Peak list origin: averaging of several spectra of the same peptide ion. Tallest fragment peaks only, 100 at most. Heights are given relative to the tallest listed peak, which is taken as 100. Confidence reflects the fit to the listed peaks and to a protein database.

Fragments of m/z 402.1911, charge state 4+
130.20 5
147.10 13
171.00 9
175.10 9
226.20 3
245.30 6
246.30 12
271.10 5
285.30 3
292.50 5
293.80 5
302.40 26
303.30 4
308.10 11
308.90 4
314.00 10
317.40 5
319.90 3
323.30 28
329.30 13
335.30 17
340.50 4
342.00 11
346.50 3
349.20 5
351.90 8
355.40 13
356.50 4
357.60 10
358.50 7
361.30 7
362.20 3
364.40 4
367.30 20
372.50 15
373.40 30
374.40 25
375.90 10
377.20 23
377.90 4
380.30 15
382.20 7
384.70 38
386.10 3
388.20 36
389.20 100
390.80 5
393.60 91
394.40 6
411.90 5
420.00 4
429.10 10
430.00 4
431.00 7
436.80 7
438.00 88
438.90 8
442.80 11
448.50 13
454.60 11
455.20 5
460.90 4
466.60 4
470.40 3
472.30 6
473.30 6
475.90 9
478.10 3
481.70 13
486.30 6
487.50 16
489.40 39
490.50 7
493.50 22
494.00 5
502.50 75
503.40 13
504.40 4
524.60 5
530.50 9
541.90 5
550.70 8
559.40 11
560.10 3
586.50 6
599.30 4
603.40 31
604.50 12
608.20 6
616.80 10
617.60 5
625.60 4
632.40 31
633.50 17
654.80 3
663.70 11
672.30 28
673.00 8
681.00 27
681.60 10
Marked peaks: y1 147.10 | y2 246.30 | y4 489.40 | y5 603.40 | b6^2 373.40 | b7^2 438.00 | b8^2 502.50 | b9^2 559.40 | b10^2 616.80 | b11^2 681.00 | b8-H2O^2 or y12^3 493.50 | y4 iso1 490.50 | y5 iso1 604.50
Best match: KKPM(ox)DEEENDQVK
Confidence: 0.99
Other candidates: n/a
Modified residues: oxidation on M4 | Matched intensity: 28% | Bond coverage: 7 of 12 | From protein: Vitellogenin-2 (VTG2, P02845) | Protein's organism: Gallus gallus | Order not shown by the fragments: K1-E6

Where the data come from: The sample derives from Gallus gallus. Peptide fragmentation: CID. Fragment masses are of low resolution, good to about 0.5 m/z.